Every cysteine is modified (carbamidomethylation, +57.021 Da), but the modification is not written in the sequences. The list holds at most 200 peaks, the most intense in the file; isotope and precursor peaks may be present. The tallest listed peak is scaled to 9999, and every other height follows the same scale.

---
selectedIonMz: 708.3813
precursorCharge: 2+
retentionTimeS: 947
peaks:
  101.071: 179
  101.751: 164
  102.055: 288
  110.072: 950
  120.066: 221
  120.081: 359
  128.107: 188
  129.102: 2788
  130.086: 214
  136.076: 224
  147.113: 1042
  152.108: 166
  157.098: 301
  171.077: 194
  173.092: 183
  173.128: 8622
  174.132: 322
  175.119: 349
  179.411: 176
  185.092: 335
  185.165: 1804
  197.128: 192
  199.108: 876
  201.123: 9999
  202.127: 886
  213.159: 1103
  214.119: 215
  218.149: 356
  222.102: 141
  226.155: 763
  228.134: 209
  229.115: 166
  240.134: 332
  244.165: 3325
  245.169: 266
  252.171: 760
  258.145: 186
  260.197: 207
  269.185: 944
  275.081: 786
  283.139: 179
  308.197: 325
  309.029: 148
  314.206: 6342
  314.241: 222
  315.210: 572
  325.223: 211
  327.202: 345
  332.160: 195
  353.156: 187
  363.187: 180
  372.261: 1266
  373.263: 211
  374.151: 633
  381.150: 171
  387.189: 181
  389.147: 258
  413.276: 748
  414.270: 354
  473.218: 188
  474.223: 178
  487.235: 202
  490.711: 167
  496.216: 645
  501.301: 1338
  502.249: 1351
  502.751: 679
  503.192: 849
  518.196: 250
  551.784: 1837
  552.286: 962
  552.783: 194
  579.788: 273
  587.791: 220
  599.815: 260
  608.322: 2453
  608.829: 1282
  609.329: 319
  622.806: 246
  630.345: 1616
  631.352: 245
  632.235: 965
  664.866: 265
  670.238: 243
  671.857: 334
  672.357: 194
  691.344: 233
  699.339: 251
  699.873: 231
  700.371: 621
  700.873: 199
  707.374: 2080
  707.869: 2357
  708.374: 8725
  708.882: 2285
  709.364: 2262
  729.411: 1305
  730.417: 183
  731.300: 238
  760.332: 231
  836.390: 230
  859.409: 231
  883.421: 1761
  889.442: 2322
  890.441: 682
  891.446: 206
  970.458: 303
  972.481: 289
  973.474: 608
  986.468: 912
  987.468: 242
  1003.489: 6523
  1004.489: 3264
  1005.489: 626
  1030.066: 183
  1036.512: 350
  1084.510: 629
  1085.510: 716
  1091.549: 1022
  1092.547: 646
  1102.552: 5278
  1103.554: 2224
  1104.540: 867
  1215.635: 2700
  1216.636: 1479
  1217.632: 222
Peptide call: SIIVNCVEEKPK (99%)
Modifications: only the fixed ones; Elemental formula: C61H106N16O20S; Monoisotopic mass: 1414.7490 Da; Precursor mass error: -0.7 ppm; Explained intensity: 68%; Organism: Homo sapiens; Neutral mass: 1414.748 Da; Stretches of unproven order: none
Fragment assignments: 201.123 (b2+) | 173.128 (a2+) | 1003.489 (y8+) | 314.206 (b3+) | 1102.552 (y9+) | 244.165 (y2+) | 1004.489 (y8+ iso1) | 129.102 (y1-H2O+) | 1215.635 (y10+) | 608.322 (y10++) | 889.442 (y7+) | 1103.554 (y9+ iso1) | 551.784 (y9++) | 185.165 (internal IV-CO) | 630.345 (y5+) | 1216.636 (y10+ iso1) | 502.249 (y8++) | 501.301 (y4+) | 729.411 (y6+) | 608.829 (y10++ iso1) | 372.261 (y3+) | 213.159 (internal IV) | 147.113 (y1+) | 552.286 (y9++ iso1) | 986.468 (y8-NH3+) | 202.127 (b2+ iso1) | 503.192 (internal NCVE) | 275.081 (internal NC) | 226.155 (y2-H2O+) | 413.276 (b4+) | 890.441 (y7+ iso1) | 502.751 (y8++ iso1) | 374.151 (internal VNC) | 1005.489 (y8+ iso2) | 315.210 (b3+ iso1) | 327.202 (internal IVN) | 240.134 (internal EK-H2O) | 174.132 (a2+ iso1) | 609.329 (y10++ iso2) | 102.055 (imm(E)) | 245.169 (y2+ iso1) | 664.866 (y11++) | 599.815 (y10-NH3++) | 389.147 (internal CVE) | 631.352 (y5+ iso1) | 987.468 (y8-NH3+ iso1) | 699.873 (precursor-NH3++) | 1217.632 (y10+ iso2) | 214.119 (internal VN) | 130.086 (y1-NH3+) | 373.263 (y3+ iso1) | 891.446 (y7+ iso2) | 487.235 (internal IVNC) | 552.783 (y9++ iso2) | 473.218 (internal VNCV) | 258.145 (internal EK) | 730.417 (y6+ iso1) | 387.189 (internal EEK)

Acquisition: Taxon: Homo sapiens. The sample: run type: fraction series; strain: MHCC97H; material: cells; health: hepatocellular carcinoma; method: Q Exactive, data-dependent LC-MS/MS; fraction: fraction 23. The fragments were produced by HCD.